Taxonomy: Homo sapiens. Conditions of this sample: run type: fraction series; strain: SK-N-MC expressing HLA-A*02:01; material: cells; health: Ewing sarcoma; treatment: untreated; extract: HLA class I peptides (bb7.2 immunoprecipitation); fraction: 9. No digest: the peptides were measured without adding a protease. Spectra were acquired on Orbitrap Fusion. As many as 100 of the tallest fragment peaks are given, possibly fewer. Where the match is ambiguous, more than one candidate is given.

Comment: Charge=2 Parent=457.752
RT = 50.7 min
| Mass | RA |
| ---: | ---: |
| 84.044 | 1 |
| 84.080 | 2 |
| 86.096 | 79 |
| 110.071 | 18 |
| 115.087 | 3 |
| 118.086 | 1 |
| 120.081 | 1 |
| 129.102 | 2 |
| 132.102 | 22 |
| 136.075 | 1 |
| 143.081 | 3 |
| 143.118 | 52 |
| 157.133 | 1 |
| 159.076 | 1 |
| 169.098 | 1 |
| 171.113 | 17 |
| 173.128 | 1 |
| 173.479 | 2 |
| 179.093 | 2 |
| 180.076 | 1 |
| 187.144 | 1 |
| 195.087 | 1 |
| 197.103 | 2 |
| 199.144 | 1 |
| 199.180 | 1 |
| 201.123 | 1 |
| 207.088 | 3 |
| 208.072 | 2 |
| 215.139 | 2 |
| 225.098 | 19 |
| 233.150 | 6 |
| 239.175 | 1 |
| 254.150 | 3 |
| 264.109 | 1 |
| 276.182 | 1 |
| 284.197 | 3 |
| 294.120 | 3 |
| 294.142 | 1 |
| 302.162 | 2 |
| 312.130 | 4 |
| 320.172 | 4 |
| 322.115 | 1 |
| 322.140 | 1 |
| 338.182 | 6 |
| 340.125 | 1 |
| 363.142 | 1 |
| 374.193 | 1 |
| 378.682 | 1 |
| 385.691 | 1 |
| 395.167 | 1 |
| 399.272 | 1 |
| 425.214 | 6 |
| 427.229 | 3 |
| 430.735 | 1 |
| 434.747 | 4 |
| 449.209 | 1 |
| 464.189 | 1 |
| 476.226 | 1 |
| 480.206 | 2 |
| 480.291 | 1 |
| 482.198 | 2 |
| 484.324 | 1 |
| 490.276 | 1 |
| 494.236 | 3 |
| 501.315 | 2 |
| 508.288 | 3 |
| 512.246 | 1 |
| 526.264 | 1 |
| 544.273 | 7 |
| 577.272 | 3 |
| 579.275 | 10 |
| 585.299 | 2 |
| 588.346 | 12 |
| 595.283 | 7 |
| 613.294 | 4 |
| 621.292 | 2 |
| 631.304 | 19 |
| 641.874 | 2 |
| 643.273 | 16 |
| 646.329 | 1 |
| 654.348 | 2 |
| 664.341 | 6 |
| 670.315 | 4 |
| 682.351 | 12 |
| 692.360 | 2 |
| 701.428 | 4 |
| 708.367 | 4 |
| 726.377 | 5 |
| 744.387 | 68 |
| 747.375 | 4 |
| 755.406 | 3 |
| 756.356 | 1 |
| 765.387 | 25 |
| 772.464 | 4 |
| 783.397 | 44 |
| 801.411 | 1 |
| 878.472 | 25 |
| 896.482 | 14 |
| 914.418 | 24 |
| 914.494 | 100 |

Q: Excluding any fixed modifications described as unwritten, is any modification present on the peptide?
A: No reportable modification.

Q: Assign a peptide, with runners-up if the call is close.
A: GLLSHSSTL - secure

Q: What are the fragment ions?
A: {"parent": 914.494, "imm. L/I": 86.096, "y7": 744.387, "a2": 143.118, "b8": 783.397, "b8-H2O": 765.387, "y1": 132.102, "internal SH": 225.098, "y6": 631.304, "imm. H": 110.071, "b2": 171.113, "b7": 682.351, "y5": 544.273, "y2": 233.150, "b7-H2O": 664.341, "internal LSHS": 425.214, "internal LSH": 338.182, "y7-H2O": 726.377, "y6-H2O": 613.294, "internal SHS": 312.130, "internal LSH-H2O": 320.172, "a8": 755.406, "internal SH-H2O": 207.088, "b3": 284.197, "b5": 508.288, "internal SHS-H2O": 294.120, "internal SH-CO": 197.103, "y2-H2O": 215.139, "internal LS-CO": 173.128, "b5-H2O": 490.276, "y5-H2O": 526.264, "internal LS": 201.123, "a5": 480.291}

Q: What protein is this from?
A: Angiomotin (AMOT, Q4VCS5), residues 797 to 805.